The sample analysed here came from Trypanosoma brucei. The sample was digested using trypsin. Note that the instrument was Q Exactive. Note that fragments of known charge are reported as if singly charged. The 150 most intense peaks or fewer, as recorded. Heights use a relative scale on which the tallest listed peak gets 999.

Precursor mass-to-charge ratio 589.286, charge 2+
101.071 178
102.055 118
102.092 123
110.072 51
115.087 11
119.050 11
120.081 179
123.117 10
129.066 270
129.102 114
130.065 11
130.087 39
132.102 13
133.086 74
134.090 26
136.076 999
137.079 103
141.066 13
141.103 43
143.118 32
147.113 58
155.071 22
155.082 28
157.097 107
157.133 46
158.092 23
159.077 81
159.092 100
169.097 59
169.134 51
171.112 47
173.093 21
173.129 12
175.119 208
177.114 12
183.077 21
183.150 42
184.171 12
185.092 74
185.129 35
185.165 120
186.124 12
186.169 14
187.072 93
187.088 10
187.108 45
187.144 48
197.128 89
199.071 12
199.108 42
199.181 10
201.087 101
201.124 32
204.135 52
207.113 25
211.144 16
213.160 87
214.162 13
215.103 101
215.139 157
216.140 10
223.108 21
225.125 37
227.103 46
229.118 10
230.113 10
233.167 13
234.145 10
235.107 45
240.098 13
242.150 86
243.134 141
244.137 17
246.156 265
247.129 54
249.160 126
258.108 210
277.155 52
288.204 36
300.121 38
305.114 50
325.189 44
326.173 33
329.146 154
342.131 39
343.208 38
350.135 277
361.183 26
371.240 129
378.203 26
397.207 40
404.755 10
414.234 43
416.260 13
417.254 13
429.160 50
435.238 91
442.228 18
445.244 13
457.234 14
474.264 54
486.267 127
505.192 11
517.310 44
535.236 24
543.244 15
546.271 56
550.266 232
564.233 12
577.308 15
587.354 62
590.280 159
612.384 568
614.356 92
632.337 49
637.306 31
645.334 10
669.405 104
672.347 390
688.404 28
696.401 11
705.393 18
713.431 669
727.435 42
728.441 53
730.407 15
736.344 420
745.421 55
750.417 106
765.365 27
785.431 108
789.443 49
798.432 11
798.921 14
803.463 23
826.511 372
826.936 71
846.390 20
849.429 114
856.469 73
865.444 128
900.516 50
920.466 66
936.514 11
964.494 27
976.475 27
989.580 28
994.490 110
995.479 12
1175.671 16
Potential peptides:
#1 GAEALWN[Deamidated]M[Oxidation]LR	secure
Elemental formula: C51H80N14O16S | Matched intensity: 27% | Bond coverage: 8 of 9 | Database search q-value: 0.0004 | Protein: Acetyl-CoA carboxylase, putative (Tb08.10K10.720, Q57YR7) | Observed mass: 1176.557 Da
Ions assigned: 175.12 y1, 288.20 y2, 435.24 y3, 550.27 y4, 736.34 y5, 849.43 y6, 920.47 y7, 129.07 b2, 258.11 b3, 329.15 b4, 442.23 b5, 158.09 y1-NH3, 371.24 y3-CH4SO, 486.27 y4-CH4SO, 672.35 y5-CH4SO, 785.43 y6-CH4SO, 856.47 y7-CH4SO, 240.10 b3-H2O, 101.07 a2, 230.11 a3, 414.23 a5, 102.06 E immonium, 159.09 W immonium